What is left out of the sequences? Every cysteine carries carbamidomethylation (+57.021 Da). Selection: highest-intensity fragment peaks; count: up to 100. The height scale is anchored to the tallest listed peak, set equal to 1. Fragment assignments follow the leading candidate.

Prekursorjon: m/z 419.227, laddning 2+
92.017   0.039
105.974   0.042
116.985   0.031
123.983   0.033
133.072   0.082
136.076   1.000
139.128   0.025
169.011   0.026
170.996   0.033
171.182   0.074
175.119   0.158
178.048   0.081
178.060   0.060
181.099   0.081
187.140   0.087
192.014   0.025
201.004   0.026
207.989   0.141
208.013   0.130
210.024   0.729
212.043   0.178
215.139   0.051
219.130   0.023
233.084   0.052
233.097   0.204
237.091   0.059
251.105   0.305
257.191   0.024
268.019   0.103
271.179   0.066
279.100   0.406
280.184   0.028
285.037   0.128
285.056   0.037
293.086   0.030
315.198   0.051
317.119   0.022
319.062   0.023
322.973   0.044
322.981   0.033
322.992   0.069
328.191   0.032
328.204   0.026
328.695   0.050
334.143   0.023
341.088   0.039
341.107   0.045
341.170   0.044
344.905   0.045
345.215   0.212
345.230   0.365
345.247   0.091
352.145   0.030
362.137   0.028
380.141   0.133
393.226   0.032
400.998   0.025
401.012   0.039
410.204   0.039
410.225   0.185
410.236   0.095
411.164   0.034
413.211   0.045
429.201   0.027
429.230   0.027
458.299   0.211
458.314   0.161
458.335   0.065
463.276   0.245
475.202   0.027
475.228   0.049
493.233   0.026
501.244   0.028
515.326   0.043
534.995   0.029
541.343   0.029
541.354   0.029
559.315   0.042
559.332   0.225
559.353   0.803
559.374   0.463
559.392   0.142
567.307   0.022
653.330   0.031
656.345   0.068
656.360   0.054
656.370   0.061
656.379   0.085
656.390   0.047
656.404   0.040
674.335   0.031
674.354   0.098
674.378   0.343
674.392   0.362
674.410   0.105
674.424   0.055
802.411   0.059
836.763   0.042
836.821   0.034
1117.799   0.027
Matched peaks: 175.12 = y1, 345.23 = y3, 458.31 = y4, 559.35 = y5, 280.18 = y5 2+, 674.38 = y6, 279.10 = b2, 380.14 = b3, 493.23 = b4, 328.20 = y3-NH3, 541.34 = y5-H2O, 271.18 = y5-H2O 2+, 656.37 = y6-H2O, 328.70 = y6-H2O 2+, 362.14 = b3-H2O, 475.23 = b4-H2O, 251.11 = a2, 352.15 = a3, 410.23 = precursor-H2O 2+, 136.08 = imm Y
Proposed sequence: YDTILGR [98%]
Modifications: none
Matched intensity: 40%
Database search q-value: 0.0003
Neutral mass: 836.439 Da
Order not fixed by the main ion series: L5-G6

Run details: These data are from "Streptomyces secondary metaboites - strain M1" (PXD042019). The analysed material came from Streptomyces globisporus. Conditions of this sample: strain: M1 (rhizosphere isolate); material: mycelium (intracellular proteins); time: 3 days; extract: tryptic/Lys-C peptides of TCA-precipitated protein. The protease used was trypsin. What were the spectra measured on? TripleTOF 5600.